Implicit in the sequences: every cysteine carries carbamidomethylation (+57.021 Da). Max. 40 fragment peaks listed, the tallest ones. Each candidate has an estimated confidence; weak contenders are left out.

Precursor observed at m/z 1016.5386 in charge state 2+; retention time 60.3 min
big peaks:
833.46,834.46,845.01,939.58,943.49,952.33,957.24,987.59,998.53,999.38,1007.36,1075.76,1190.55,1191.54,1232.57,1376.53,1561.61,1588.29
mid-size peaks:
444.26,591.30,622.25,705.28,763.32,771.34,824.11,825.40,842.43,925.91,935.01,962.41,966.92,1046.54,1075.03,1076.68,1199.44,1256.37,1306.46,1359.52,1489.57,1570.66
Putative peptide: EVDKALADDLEKNFPSLK
How sure: 99%
Molecular formula: C90H146N22O31
Precursor mass error: +5.0 ppm
Intensity explained: 57%
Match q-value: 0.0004
Protein: Protein SAAL1 (SAAL1, Q96ER3)
Residues: 454-471
Organism: Homo sapiens
Precursor neutral mass: 2031.063 Da
Ions assigned:
ion	m/z
y4	444.26
y5	591.30
y6	705.28
y7	833.46
y8	962.41
y9	1075.76
y10	1190.55
y12	1376.53
y13	1489.57
y15++	845.01
y17++	952.33
b8	842.43
b9	957.24
b11	1199.44
b17++	943.49
y12-NH3	1359.52
b8-H2O	824.11
b8-NH3	825.40
b14-H2O	1570.66
precursor-H2O++	1007.36
y9 13C	1076.68
y10 13C	1191.54

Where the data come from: The biological material was derived from Homo sapiens. Sample conditions: material: cultured cells; health: colorectal cancer; mixed cell lines: SW480 (non-metastatic) and SW620 (metastatic). Digestion protease: trypsin. The instrument used was LTQ Orbitrap Velos. Expect fragment mass errors of up to 0.5 m/z.